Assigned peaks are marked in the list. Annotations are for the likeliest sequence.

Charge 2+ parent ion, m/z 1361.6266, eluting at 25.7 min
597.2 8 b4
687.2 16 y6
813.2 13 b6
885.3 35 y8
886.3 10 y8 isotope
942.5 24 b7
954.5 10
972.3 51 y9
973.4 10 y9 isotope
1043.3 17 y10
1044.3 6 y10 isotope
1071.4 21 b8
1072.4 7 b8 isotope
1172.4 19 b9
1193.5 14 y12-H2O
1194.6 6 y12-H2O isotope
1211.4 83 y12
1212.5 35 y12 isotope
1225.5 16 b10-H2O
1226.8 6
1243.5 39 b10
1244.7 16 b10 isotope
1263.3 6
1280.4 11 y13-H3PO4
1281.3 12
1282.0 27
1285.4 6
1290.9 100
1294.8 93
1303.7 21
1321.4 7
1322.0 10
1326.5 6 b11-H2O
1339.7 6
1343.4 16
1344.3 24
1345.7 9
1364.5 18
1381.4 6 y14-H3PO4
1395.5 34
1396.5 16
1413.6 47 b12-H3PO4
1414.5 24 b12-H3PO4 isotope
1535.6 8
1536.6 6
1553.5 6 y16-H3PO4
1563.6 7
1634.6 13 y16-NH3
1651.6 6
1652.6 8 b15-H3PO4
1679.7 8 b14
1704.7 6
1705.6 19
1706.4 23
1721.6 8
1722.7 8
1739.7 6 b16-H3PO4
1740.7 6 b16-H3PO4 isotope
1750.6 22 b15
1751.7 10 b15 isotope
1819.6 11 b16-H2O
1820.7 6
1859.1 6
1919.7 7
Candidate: (tmt)-PAAQSEEETATS(ph)PAASPTPQSAER (98%)
Formula: C106[13C]4H178N30[15N]O47P; Theoretical neutral mass: 2721.2334 Da; Error: +1.9 ppm; Matched intensity: 54%; Observed mass: 2721.239 Da; Residues whose order the peaks leave open: P1-Q4, S5-E6, T11-S12, P13-A14, P17-T18, P19-R24

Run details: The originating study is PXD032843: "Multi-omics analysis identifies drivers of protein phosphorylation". Derived from Mus musculus. Recorded for this sample: strain: Collaborative Cross strains (mixed in multiplex); material: liver; treatment: fasted 6 hours; extract: Fe-NTA phosphopeptide enrichment; multiplexed samples: male and female mice of 58 Collaborative Cross strains plus pooled reference. Protein cleavage by trypsin. The method of fragmentation was CID. Expect fragment mass errors of up to 0.5 m/z.